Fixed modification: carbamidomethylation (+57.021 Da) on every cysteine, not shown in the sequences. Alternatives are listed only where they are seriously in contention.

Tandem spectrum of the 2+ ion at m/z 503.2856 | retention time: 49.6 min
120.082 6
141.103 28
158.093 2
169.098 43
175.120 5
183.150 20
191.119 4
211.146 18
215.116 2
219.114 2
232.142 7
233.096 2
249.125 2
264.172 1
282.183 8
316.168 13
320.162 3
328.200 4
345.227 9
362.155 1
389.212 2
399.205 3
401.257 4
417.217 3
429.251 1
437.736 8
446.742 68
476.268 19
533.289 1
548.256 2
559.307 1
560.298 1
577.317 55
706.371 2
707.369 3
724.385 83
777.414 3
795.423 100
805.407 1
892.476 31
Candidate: LPAFTMLGR, 0.99
Mods: none; Chemical formula: C46H76N12O11S; Monoisotopic mass: 1004.5477 Da; Matched intensity: 98%; Protein match: Protein CIMAP1D (CIMAP1D, Q3SX64); Location: 219-227; Organism: Homo sapiens; Measured neutral mass: 1004.557 Da
Peak labels: 795.423 (y7) | 724.385 (y6) | 446.742 (y8(2+)) | 577.317 (y5) | 169.098 (int(PA)) | 892.476 (y8) | 141.103 (int(PA-28)) | 183.150 (a2) | 476.268 (y4) | 211.146 (b2) | 316.168 (int(PAF)) | 345.227 (y3) | 282.183 (b3) | 437.736 (y8-18(2+)) | 232.142 (y2) | 120.082 (imm. F) | 175.120 (y1) | 401.257 (a4) | 191.119 (int(AF-28)) | 328.200 (y3-17) | 417.217 (int(PAFT)) | 777.414 (y7-18) | 320.162 (int(AFT)) | 706.371 (y6-18) | 249.125 (int(FT)) | 215.116 (y2-17) | 158.093 (y1-17) | 219.114 (int(AF)) | 548.256 (int(PAFTM)) | 389.212 (y7-18(2+)) | 233.096 (int(TM)) | 429.251 (b4) | 264.172 (b3-18) | 559.307 (y5-18)

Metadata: Source species: Homo sapiens. Protease: trypsin. The technique used to fragment the peptides was HCD.